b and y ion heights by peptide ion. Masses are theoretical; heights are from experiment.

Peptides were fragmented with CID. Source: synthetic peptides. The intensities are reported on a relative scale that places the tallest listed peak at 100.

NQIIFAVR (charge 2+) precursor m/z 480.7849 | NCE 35
m/z 175.119 (I 5) [y1]
m/z 243.109 (I 49) [b2]
m/z 274.187 (I 10) [y2]
m/z 303.192 (I 1) [y5^2+]
m/z 345.224 (I 10) [y3]
m/z 356.193 (I 48) [b3]
m/z 359.734 (I 1) [y6^2+]
m/z 423.763 (I 12) [y7^2+]
m/z 469.277 (I 18) [b4]
m/z 492.293 (I 41) [y4]
m/z 605.377 (I 85) [y5]
m/z 616.345 (I 4) [b5]
m/z 687.382 (I 3) [b6]
m/z 718.461 (I 100) [y6]
m/z 786.451 (I 4) [b7]
m/z 846.520 (I 1) [y7]

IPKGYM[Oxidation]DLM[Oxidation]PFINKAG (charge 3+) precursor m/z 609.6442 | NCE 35
m/z 195.111 (I 1) [y4^2+]
m/z 211.144 (I 1) [b2]
m/z 275.171 (I 1) [y3]
m/z 280.166 (I 1) [b5^2+]
m/z 325.187 (I 1) [y6^2+]
m/z 339.239 (I 1) [b3]
m/z 353.683 (I 1) [b6^2+]
m/z 373.713 (I 42) [y7^2+]
m/z 389.214 (I 4) [y4]
m/z 396.261 (I 1) [b4]
m/z 411.197 (I 2) [b7^2+]
m/z 447.231 (I 16) [y8^2+]
m/z 467.739 (I 9) [b8^2+]
m/z 502.298 (I 10) [y5]
m/z 503.773 (I 7) [y9^2+]
m/z 541.256 (I 45) [b9^2+]
m/z 559.324 (I 1) [b5]
m/z 561.287 (I 2) [y10^2+]
m/z 589.783 (I 2) [b10^2+]
m/z 634.804 (I 1) [y11^2+]
m/z 649.367 (I 7) [y6]
m/z 663.317 (I 7) [b11^2+]
m/z 706.359 (I 2) [b6]
m/z 716.336 (I 1) [y12^2+]
m/z 719.859 (I 5) [b12^2+]
m/z 744.847 (I 1) [y13^2+]
m/z 746.420 (I 100) [y7]
m/z 776.881 (I 4) [b13^2+]
m/z 808.894 (I 3) [y14^2+]
m/z 821.386 (I 10) [b7]
m/z 840.928 (I 9) [b14^2+]
m/z 857.421 (I 7) [y15^2+]
m/z 876.447 (I 2) [b15^2+]
m/z 893.455 (I 9) [y8]
m/z 934.470 (I 10) [b8]
m/z 1006.539 (I 1) [y9]
m/z 1081.506 (I 17) [b9]
m/z 1121.566 (I 1) [y10]
m/z 1325.627 (I 1) [b11]
m/z 1438.711 (I 1) [b12]
m/z 1488.686 (I 1) [y13]

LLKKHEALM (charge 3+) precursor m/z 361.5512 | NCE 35
m/z 150.058 (I 18) [y1]
m/z 178.139 (I 1) [b3^2+]
m/z 227.175 (I 4) [b2]
m/z 242.186 (I 1) [b4^2+]
m/z 263.142 (I 1) [y2]
m/z 310.716 (I 1) [b5^2+]
m/z 334.180 (I 2) [y3]
m/z 355.270 (I 45) [b3]
m/z 375.237 (I 2) [b6^2+]
m/z 410.756 (I 5) [b7^2+]
m/z 428.739 (I 5) [y7^2+]
m/z 463.222 (I 1) [y4]
m/z 467.298 (I 100) [b8^2+]
m/z 483.365 (I 1) [b4]
m/z 485.281 (I 10) [y8^2+]
m/z 600.281 (I 1) [y5]
m/z 620.424 (I 1) [b5]
m/z 728.376 (I 1) [y6]
m/z 749.467 (I 1) [b6]
m/z 820.504 (I 1) [b7]

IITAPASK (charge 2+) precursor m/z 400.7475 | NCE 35
m/z 147.113 (I 1) [y1]
m/z 227.175 (I 58) [b2]
m/z 234.145 (I 1) [y2]
m/z 287.663 (I 1) [y6^2+]
m/z 305.182 (I 1) [y3]
m/z 328.223 (I 5) [b3]
m/z 344.205 (I 1) [y7^2+]
m/z 399.260 (I 1) [b4]
m/z 402.235 (I 2) [y4]
m/z 473.272 (I 7) [y5]
m/z 496.313 (I 1) [b5]
m/z 567.350 (I 1) [b6]
m/z 574.320 (I 100) [y6]
m/z 654.382 (I 1) [b7]
m/z 687.404 (I 4) [y7]

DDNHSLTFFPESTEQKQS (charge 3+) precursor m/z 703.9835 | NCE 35
m/z 231.061 (I 1) [b2]
m/z 234.108 (I 3) [y2]
m/z 285.101 (I 1) [b5^2+]
m/z 310.156 (I 1) [y5^2+]
m/z 341.643 (I 1) [b6^2+]
m/z 345.104 (I 3) [b3]
m/z 360.680 (I 2) [y6^2+]
m/z 362.203 (I 8) [y3]
m/z 392.167 (I 1) [b7^2+]
m/z 404.196 (I 3) [y7^2+]
m/z 465.701 (I 10) [b8^2+]
m/z 482.163 (I 2) [b4]
m/z 490.262 (I 14) [y4]
m/z 517.243 (I 64) [y9^2+]
m/z 539.235 (I 46) [b9^2+]
m/z 587.762 (I 11) [b10^2+]
m/z 590.778 (I 13) [y10^2+]
m/z 619.305 (I 12) [y5]
m/z 652.283 (I 42) [b11^2+]
m/z 664.312 (I 9) [y11^2+]
m/z 682.279 (I 26) [b6]
m/z 695.799 (I 22) [b12^2+]
m/z 714.836 (I 3) [y12^2+]
m/z 720.352 (I 7) [y6]
m/z 746.323 (I 10) [b13^2+]
m/z 771.378 (I 4) [y13^2+]
m/z 783.327 (I 9) [b7]
m/z 807.384 (I 12) [y7]
m/z 810.844 (I 25) [b14^2+]
m/z 814.894 (I 4) [y14^2+]
m/z 874.874 (I 50) [b15^2+]
m/z 883.423 (I 5) [y15^2+]
m/z 930.395 (I 43) [b8]
m/z 936.427 (I 6) [y8]
m/z 938.921 (I 81) [b16^2+]
m/z 940.445 (I 9) [y16^2+]
m/z 1002.950 (I 97) [b17^2+]
m/z 1033.480 (I 24) [y9]
m/z 1077.464 (I 100) [b9]
m/z 1174.516 (I 1) [b10]
m/z 1180.548 (I 2) [y10]
m/z 1303.559 (I 4) [b11]
m/z 1390.591 (I 1) [b12]
m/z 1491.639 (I 1) [b13]
m/z 1620.681 (I 1) [b14]
m/z 1748.740 (I 1) [b15]

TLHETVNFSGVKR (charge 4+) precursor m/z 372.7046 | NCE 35
m/z 153.773 (I 1) [y4^3+]
m/z 175.119 (I 1) [y1]
m/z 176.603 (I 1) [b3^2+]
m/z 215.139 (I 2) [b2]
m/z 230.156 (I 1) [y4^2+]
m/z 231.806 (I 1) [y6^3+]
m/z 241.124 (I 1) [b4^2+]
m/z 269.821 (I 5) [y7^3+]
m/z 273.672 (I 2) [y5^2+]
m/z 291.648 (I 3) [b5^2+]
m/z 302.843 (I 3) [y8^3+]
m/z 303.214 (I 3) [y2]
m/z 336.526 (I 1) [y9^3+]
m/z 341.182 (I 5) [b6^2+]
m/z 347.206 (I 12) [y6^2+]
m/z 352.198 (I 3) [b3]
m/z 398.203 (I 1) [b7^2+]
m/z 402.282 (I 1) [y3]
m/z 404.227 (I 100) [y7^2+]
m/z 425.226 (I 26) [y11^3+]
m/z 453.761 (I 14) [y8^2+]
m/z 459.304 (I 3) [y4]
m/z 462.921 (I 42) [y12^3+]
m/z 481.241 (I 2) [b4]
m/z 504.285 (I 4) [y9^2+]
m/z 515.254 (I 1) [b9^2+]
m/z 543.764 (I 1) [b10^2+]
m/z 546.336 (I 4) [y5]
m/z 568.807 (I 2) [y10^2+]
m/z 582.288 (I 6) [b5]
m/z 593.299 (I 1) [b11^2+]
m/z 657.346 (I 1) [b12^2+]
m/z 681.357 (I 1) [b6]
m/z 693.404 (I 1) [y6]
m/z 795.400 (I 1) [b7]

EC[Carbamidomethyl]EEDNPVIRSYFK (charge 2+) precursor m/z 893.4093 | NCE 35
m/z 290.081 (I 3) [b2]
m/z 294.181 (I 10) [y2]
m/z 419.123 (I 3) [b3]
m/z 457.245 (I 6) [y3]
m/z 505.295 (I 4) [y8^2+]
m/z 544.277 (I 10) [y4]
m/z 548.166 (I 2) [b4]
m/z 562.317 (I 34) [y9^2+]
m/z 619.830 (I 5) [y10^2+]
m/z 621.775 (I 1) [b10^2+]
m/z 663.193 (I 10) [b5]
m/z 665.291 (I 2) [b11^2+]
m/z 684.351 (I 15) [y11^2+]
m/z 700.378 (I 51) [y5]
m/z 746.822 (I 3) [b12^2+]
m/z 748.873 (I 15) [y12^2+]
m/z 777.236 (I 6) [b6]
m/z 813.462 (I 25) [y6]
m/z 820.357 (I 9) [b13^2+]
m/z 828.888 (I 52) [y13^2+]
m/z 912.530 (I 6) [y7]
m/z 973.357 (I 7) [b8]
m/z 1009.583 (I 52) [y8]
m/z 1086.441 (I 7) [b9]
m/z 1123.626 (I 100) [y9]
m/z 1238.653 (I 16) [y10]
m/z 1242.542 (I 10) [b10]
m/z 1329.574 (I 5) [b11]
m/z 1367.695 (I 9) [y11]
m/z 1492.637 (I 26) [b12]
m/z 1496.738 (I 6) [y12]
m/z 1639.706 (I 18) [b13]
m/z 1656.769 (I 1) [y13]

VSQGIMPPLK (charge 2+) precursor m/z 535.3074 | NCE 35
m/z 187.108 (I 3) [b2]
m/z 260.197 (I 5) [y2]
m/z 293.175 (I 1) [y5^2+]
m/z 315.166 (I 5) [b3]
m/z 357.250 (I 8) [y3]
m/z 372.188 (I 7) [b4]
m/z 378.228 (I 1) [y7^2+]
m/z 442.257 (I 53) [y8^2+]
m/z 454.302 (I 100) [y4]
m/z 485.272 (I 42) [b5]
m/z 485.773 (I 42) [y9^2+]
m/z 585.343 (I 52) [y5]
m/z 616.312 (I 48) [b6]
m/z 698.427 (I 12) [y6]
m/z 713.365 (I 2) [b7]
m/z 755.448 (I 47) [y7]
m/z 810.418 (I 2) [b8]
m/z 883.507 (I 7) [y8]
m/z 923.502 (I 19) [b9]
m/z 970.539 (I 2) [y9]

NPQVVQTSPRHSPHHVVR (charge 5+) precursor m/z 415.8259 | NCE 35
m/z 170.776 (I 1) [y4^3+]
m/z 175.119 (I 1) [y1]
m/z 187.132 (I 1) [y3^2+]
m/z 212.103 (I 1) [b2]
m/z 216.463 (I 1) [y5^3+]
m/z 248.814 (I 1) [y6^3+]
m/z 255.661 (I 12) [y4^2+]
m/z 274.187 (I 1) [y2]
m/z 277.824 (I 1) [y7^3+]
m/z 323.511 (I 1) [y8^3+]
m/z 324.190 (I 1) [y5^2+]
m/z 340.162 (I 2) [b3]
m/z 372.717 (I 1) [y6^2+]
m/z 375.544 (I 1) [y9^3+]
m/z 407.895 (I 8) [y10^3+]
m/z 436.906 (I 6) [y11^3+]
m/z 439.230 (I 18) [b4]
m/z 444.565 (I 1) [b12^3+]
m/z 470.588 (I 46) [y12^3+]
m/z 484.762 (I 1) [y8^2+]
m/z 510.315 (I 1) [y4]
m/z 513.275 (I 100) [y13^3+]
m/z 522.603 (I 1) [b14^3+]
m/z 538.298 (I 4) [b5]
m/z 546.297 (I 3) [y14^3+]
m/z 554.299 (I 1) [b10^2+]
m/z 562.813 (I 1) [y9^2+]
m/z 568.289 (I 1) [b15^3+]
m/z 579.320 (I 1) [y15^3+]
m/z 611.339 (I 1) [y10^2+]
m/z 622.828 (I 1) [b11^2+]
m/z 634.334 (I 1) [b17^3+]
m/z 647.374 (I 1) [y5]
m/z 654.855 (I 1) [y11^2+]
m/z 666.344 (I 1) [b12^2+]
m/z 666.357 (I 1) [b6]
m/z 705.379 (I 1) [y12^2+]
m/z 744.426 (I 1) [y6]
m/z 767.405 (I 1) [b7]
m/z 769.408 (I 1) [y13^2+]
m/z 831.458 (I 1) [y7]

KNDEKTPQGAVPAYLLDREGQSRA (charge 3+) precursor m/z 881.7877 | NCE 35
m/z 246.156 (I 1) [y2]
m/z 308.158 (I 1) [b5^2+]
m/z 324.159 (I 1) [y6^2+]
m/z 333.188 (I 1) [y3]
m/z 358.172 (I 2) [b3]
m/z 402.210 (I 8) [y7^2+]
m/z 407.209 (I 1) [b7^2+]
m/z 461.247 (I 1) [y4]
m/z 471.238 (I 1) [b8^2+]
m/z 487.215 (I 2) [b4]
m/z 516.265 (I 1) [y9^2+]
m/z 518.268 (I 2) [y5]
m/z 535.267 (I 1) [b10^2+]
m/z 572.807 (I 1) [y10^2+]
m/z 584.801 (I 1) [b11^2+]
m/z 615.310 (I 7) [b5]
m/z 633.328 (I 1) [b12^2+]
m/z 647.311 (I 1) [y6]
m/z 654.339 (I 3) [y11^2+]
m/z 689.857 (I 1) [y12^2+]
m/z 716.357 (I 4) [b6]
m/z 738.384 (I 6) [y13^2+]
m/z 750.378 (I 1) [b14^2+]
m/z 787.918 (I 3) [y14^2+]
m/z 803.412 (I 5) [y7]
m/z 806.920 (I 1) [b15^2+]
m/z 813.410 (I 1) [b7]
m/z 823.436 (I 2) [y15^2+]
m/z 851.947 (I 12) [y16^2+]
m/z 863.462 (I 1) [b16^2+]
m/z 915.977 (I 2) [y17^2+]
m/z 918.439 (I 1) [y8]
m/z 920.976 (I 1) [b17^2+]
m/z 941.469 (I 1) [b8]
m/z 964.503 (I 100) [y18^2+]
m/z 998.490 (I 1) [b9]
m/z 999.026 (I 1) [b18^2+]
m/z 1015.027 (I 36) [y19^2+]
m/z 1031.523 (I 1) [y9]
m/z 1063.547 (I 1) [b19^2+]
m/z 1069.527 (I 1) [b10]
m/z 1079.074 (I 15) [y20^2+]
m/z 1143.595 (I 13) [y21^2+]
m/z 1144.607 (I 5) [y10]
m/z 1156.088 (I 1) [b21^2+]
m/z 1168.596 (I 2) [b11]
m/z 1199.604 (I 1) [b22^2+]
m/z 1201.109 (I 7) [y22^2+]
m/z 1258.130 (I 2) [y23^2+]
m/z 1265.648 (I 1) [b12]
m/z 1307.670 (I 1) [y11]
m/z 1336.686 (I 1) [b13]
m/z 1378.707 (I 1) [y12]
m/z 1475.760 (I 1) [y13]
m/z 1499.749 (I 1) [b14]
m/z 1612.833 (I 1) [b15]
m/z 1702.887 (I 1) [y16]
m/z 1725.917 (I 1) [b16]
m/z 1840.944 (I 1) [b17]

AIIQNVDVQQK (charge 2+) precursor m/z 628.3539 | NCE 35
m/z 185.128 (I 3) [b2]
m/z 275.171 (I 6) [y2]
m/z 298.213 (I 8) [b3]
m/z 358.701 (I 1) [y6^2+]
m/z 403.230 (I 27) [y3]
m/z 415.722 (I 1) [y7^2+]
m/z 426.271 (I 6) [b4]
m/z 479.751 (I 16) [y8^2+]
m/z 502.298 (I 17) [y4]
m/z 536.293 (I 100) [y9^2+]
m/z 540.314 (I 10) [b5]
m/z 592.835 (I 3) [y10^2+]
m/z 617.325 (I 58) [y5]
m/z 639.382 (I 15) [b6]
m/z 716.394 (I 26) [y6]
m/z 754.409 (I 11) [b7]
m/z 830.437 (I 65) [y7]
m/z 853.478 (I 31) [b8]
m/z 958.495 (I 39) [y8]
m/z 981.536 (I 11) [b9]
m/z 1071.579 (I 16) [y9]
m/z 1109.595 (I 10) [b10]

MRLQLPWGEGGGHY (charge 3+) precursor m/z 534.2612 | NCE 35
m/z 160.074 (I 1) [y2^2+]
m/z 182.081 (I 1) [y1]
m/z 201.120 (I 1) [b3^2+]
m/z 217.095 (I 1) [y4^2+]
m/z 265.149 (I 2) [b4^2+]
m/z 288.149 (I 2) [b2]
m/z 310.127 (I 1) [y6^2+]
m/z 319.140 (I 1) [y2]
m/z 321.691 (I 11) [b5^2+]
m/z 338.638 (I 7) [y7^2+]
m/z 370.218 (I 18) [b6^2+]
m/z 376.162 (I 3) [y3]
m/z 401.233 (I 2) [b3]
m/z 433.183 (I 13) [y4]
m/z 463.257 (I 53) [b7^2+]
m/z 480.204 (I 100) [y9^2+]
m/z 490.204 (I 51) [y5]
m/z 491.768 (I 22) [b8^2+]
m/z 529.292 (I 9) [b4]
m/z 556.289 (I 53) [b9^2+]
m/z 584.800 (I 8) [b10^2+]
m/z 613.311 (I 4) [b11^2+]
m/z 619.247 (I 16) [y6]
m/z 641.822 (I 2) [b12^2+]
m/z 642.376 (I 78) [b5]
m/z 657.317 (I 4) [y12^2+]
m/z 676.269 (I 53) [y7]
m/z 710.351 (I 6) [b13^2+]
m/z 739.428 (I 1) [b6]
m/z 862.348 (I 13) [y8]
m/z 925.508 (I 10) [b7]
m/z 959.401 (I 15) [y9]
m/z 982.529 (I 4) [b8]
m/z 1072.485 (I 1) [y10]
m/z 1111.572 (I 1) [b9]
m/z 1168.593 (I 1) [b10]

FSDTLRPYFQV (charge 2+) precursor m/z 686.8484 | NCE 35
m/z 235.108 (I 1) [b2]
m/z 246.145 (I 2) [y2]
m/z 350.135 (I 1) [b3]
m/z 393.213 (I 3) [y3]
m/z 405.219 (I 1) [y6^2+]
m/z 409.214 (I 1) [b7^2+]
m/z 451.182 (I 2) [b4]
m/z 490.745 (I 1) [b8^2+]
m/z 512.285 (I 1) [y8^2+]
m/z 556.277 (I 1) [y4]
m/z 564.266 (I 12) [b5]
m/z 564.280 (I 12) [b9^2+]
m/z 569.798 (I 2) [y9^2+]
m/z 613.314 (I 1) [y10^2+]
m/z 628.309 (I 100) [b10^2+]
m/z 653.329 (I 28) [y5]
m/z 720.367 (I 37) [b6]
m/z 809.430 (I 11) [y6]
m/z 817.420 (I 1) [b7]
m/z 922.515 (I 3) [y7]
m/z 980.484 (I 7) [b8]
m/z 1023.562 (I 2) [y8]
m/z 1127.552 (I 11) [b9]
m/z 1138.589 (I 3) [y9]
m/z 1225.621 (I 1) [y10]
m/z 1255.611 (I 1) [b10]